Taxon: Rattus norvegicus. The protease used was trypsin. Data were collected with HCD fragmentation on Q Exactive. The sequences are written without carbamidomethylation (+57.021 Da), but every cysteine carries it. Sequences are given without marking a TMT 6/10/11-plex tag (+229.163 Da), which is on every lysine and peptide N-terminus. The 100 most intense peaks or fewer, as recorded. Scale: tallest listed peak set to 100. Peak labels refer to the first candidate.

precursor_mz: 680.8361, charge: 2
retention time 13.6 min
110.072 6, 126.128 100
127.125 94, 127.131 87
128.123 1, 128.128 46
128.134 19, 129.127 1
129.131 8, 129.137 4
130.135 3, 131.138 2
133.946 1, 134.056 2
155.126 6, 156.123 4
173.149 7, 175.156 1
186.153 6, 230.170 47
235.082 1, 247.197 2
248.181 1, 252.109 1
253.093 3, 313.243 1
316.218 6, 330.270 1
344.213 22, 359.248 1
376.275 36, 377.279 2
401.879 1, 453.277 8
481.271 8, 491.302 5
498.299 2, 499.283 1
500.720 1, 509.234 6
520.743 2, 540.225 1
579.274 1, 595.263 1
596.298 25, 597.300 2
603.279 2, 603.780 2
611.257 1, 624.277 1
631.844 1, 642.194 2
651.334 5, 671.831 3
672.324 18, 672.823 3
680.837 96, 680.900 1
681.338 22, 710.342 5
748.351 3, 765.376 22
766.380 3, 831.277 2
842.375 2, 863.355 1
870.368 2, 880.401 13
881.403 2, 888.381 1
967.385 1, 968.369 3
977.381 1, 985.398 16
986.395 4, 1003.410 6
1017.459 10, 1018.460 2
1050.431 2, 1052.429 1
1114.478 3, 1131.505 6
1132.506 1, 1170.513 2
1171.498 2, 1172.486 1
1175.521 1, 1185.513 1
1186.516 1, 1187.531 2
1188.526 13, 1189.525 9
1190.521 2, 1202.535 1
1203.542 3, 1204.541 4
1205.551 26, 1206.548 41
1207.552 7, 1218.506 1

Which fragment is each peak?
- y1, 376.28
- y2, 491.30
- y3, 651.33
- y4, 765.38
- y5, 880.40
- y6, 1017.46
- y6++, 509.23
- b1, 344.21
- b2, 481.27
- b3, 596.30
- b4, 710.34
- b5, 870.37
- b6, 985.40
- y1-NH3, 359.25
- y4-NH3, 748.35
- y6-NH3++, 500.72
- b3-NH3, 579.27
- b6-H2O, 967.39
- b6-NH3, 968.37
- a1, 316.22
- a2, 453.28
- a5, 842.38
- precursor-H2O++, 671.83
- precursor-NH3++, 672.32
- precursor++, 680.84
- internal-HD, 253.09
- imm H, 110.07
- tag ion, 230.17
- tag reporter, 126.13
- tag reporter, 127.13
- tag reporter, 127.13
- tag reporter, 128.12
- tag reporter, 128.13
- tag reporter, 128.13
- tag reporter, 129.13
- tag reporter, 129.13
- tag reporter, 129.14
- tag reporter, 130.14
- tag reporter, 131.14
- y1 iso1, 377.28
- b3 iso1, 597.30
- precursor-NH3++ iso1, 672.82
- precursor++ iso1, 681.34
- y4 iso1, 766.38
- y5 iso1, 881.40
- b6 iso1, 986.40
- y6 iso1, 1018.46

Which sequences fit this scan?
NHDNCDK
P(correct): 0.99

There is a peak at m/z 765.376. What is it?
You are looking at y4 at m/z 765.376, which corresponds to the last 4 residues (NCDK), charge 1+.

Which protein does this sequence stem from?
Syntaxin binding protein 3 (Stxbp3, Q99PV2), residues 398 to 404.